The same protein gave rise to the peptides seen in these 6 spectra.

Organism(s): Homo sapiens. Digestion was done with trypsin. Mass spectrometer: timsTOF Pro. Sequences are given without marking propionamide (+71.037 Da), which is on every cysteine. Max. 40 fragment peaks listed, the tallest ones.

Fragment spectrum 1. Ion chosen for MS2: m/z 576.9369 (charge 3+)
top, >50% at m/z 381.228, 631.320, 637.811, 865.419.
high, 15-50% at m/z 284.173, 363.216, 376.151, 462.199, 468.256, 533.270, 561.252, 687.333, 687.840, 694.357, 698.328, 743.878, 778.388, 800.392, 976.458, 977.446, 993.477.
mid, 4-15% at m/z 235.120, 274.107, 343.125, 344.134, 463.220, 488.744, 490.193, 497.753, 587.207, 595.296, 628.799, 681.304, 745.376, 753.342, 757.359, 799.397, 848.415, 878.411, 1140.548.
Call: LDSADSFQSFYSPHK
Certainty: very high, 99%
Other contenders: none in contention
Fragment annotation:
- 865.419: y7+
- 631.320: y5+
- 381.228: y3+
- 778.388: y6+
- 468.256: y4+
- 993.477: y8+
- 976.458: y8-NH3+
- 284.173: y2+
- 363.216: y3-H2O+
- 1140.548: y9+
- 235.120: int(PH)

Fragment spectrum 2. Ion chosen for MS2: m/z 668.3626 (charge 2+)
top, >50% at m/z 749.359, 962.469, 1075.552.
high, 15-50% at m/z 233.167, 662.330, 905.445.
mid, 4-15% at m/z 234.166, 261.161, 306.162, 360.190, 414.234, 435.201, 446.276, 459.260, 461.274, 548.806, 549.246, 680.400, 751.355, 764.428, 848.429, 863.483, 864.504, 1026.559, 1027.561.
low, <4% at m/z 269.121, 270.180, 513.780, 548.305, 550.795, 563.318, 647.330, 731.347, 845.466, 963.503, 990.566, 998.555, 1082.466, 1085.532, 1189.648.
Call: FILGGVSLNEMR
Certainty: very high, 99%
Other contenders: none in contention
Fragment annotation:
- 1075.552: y10+
- 962.469: y9+
- 749.359: y6+
- 905.445: y8+
- 233.167: a2+
- 662.330: y5+
- 848.429: y7+
- 306.162: y2+
- 261.161: b2+
- 549.246: y4+
- 414.234: int(VSLN)
- 435.201: y3+
- 731.347: y6-H2O+

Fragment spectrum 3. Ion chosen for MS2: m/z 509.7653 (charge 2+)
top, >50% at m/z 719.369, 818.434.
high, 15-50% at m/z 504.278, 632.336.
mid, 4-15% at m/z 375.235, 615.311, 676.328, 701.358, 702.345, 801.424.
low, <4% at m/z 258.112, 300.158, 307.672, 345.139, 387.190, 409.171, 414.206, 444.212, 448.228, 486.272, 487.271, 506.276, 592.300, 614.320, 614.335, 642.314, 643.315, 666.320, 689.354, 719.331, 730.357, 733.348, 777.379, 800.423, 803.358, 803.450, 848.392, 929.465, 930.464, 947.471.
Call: AEVSQEVTR
Certainty: very high, 99%
Other contenders: none in contention
Fragment annotation:
- 719.369: y6+
- 818.434: y7+
- 632.336: y5+
- 504.278: y4+
- 375.235: y3+
- 702.345: y6-NH3+
- 615.311: y5-NH3+
- 801.424: y7-NH3+
- 701.358: y6-H2O+
- 345.139: int(SQE)
- 444.212: int(EVSQ)
- 307.672: y5-H2O++
- 947.471: y8+
- 930.464: y8-NH3+
- 929.465: y8-H2O+
- 387.190: b4+
- 614.320: y5-H2O+
- 300.158: b3+
- 800.423: y7-H2O+
- 486.272: y4-H2O+

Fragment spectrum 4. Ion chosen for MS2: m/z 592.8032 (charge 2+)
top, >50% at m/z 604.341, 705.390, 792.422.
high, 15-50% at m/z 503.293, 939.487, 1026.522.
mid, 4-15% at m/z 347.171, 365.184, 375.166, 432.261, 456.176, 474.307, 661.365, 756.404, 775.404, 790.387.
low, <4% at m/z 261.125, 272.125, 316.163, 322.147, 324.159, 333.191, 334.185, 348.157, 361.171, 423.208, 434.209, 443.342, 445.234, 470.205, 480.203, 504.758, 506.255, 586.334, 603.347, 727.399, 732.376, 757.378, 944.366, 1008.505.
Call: SASFSTTAVSAR
Certainty: very high, 99%
Other contenders: none in contention
Fragment annotation:
- 792.422: y8+
- 604.341: y6+
- 705.390: y7+
- 939.487: y9+
- 503.293: y5+
- 1026.522: y10+
- 375.166: b4-H2O+
- 432.261: y4+
- 316.163: y3-NH3+
- 504.758: y10-H2O++
- 586.334: y6-H2O+
- 361.171: int(STTA)
- 333.191: y3+
- 1008.505: y10-H2O+

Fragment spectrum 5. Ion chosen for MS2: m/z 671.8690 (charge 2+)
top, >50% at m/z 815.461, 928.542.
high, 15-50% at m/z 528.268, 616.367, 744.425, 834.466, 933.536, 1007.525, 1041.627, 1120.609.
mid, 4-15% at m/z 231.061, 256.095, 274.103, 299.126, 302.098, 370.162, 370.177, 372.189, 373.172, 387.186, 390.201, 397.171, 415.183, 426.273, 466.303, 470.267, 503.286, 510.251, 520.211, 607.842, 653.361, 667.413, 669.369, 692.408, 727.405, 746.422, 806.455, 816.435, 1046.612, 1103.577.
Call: DN[Deamidated]ALLAQLIQDK
Certainty: high, 95%
Other contenders: none in contention
Fragment annotation:
- 815.461: y7+
- 928.542: y8+
- 1041.627: y9+
- 744.425: y6+
- 616.367: y5+
- 528.268: b5+
- 387.186: a4+
- 426.273: int(LLAQ)
- 390.201: y3+
- 373.172: y3-NH3+
- 415.183: b4+
- 503.286: y4+
- 302.098: b3+
- 397.171: b4-H2O+
- 727.405: y6-NH3+
- 372.189: y3-H2O+
- 510.251: b5-H2O+
- 231.061: b2+
- 274.103: a3+

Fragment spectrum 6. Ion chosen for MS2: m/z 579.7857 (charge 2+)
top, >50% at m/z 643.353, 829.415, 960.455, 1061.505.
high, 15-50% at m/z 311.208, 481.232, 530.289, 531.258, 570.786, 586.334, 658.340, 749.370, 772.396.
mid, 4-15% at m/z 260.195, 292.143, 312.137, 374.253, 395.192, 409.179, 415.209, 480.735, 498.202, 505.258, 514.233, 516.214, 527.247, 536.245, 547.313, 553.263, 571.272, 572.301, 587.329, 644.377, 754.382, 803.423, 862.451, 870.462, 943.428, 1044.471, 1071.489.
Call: PTMGEGPDKAR
Certainty: very high, 99%
Other contenders: none in contention
Fragment annotation:
- 829.415: y8+
- 960.455: y9+
- 643.353: y6+
- 1061.505: y10+
- 772.396: y7+
- 531.258: y10++
- 586.334: y5+
- 570.786: parent-H2O++
- 571.272: parent-NH3++
- 374.253: y3+
- 1044.471: y10-NH3+
- 516.214: b5+
- 943.428: y9-NH3+
- 415.209: y8++
- 754.382: y7-H2O+
- 480.735: y9++
- 312.137: b3-H2O+
- 498.202: b5-H2O+

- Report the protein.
  Syntaxin-binding protein 1 (STXBP1, P61764).

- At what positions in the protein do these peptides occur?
  LDSADSFQSFYSPHK (147-161), DNALLAQLIQDK (197-208), PTMGEGPDKAR (217-227), AEVSQEVTR (297-305), SASFSTTAVSAR (507-518), FILGGVSLNEMR (540-551).

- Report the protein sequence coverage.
  Together they cover 71 out of 594 residues (12%).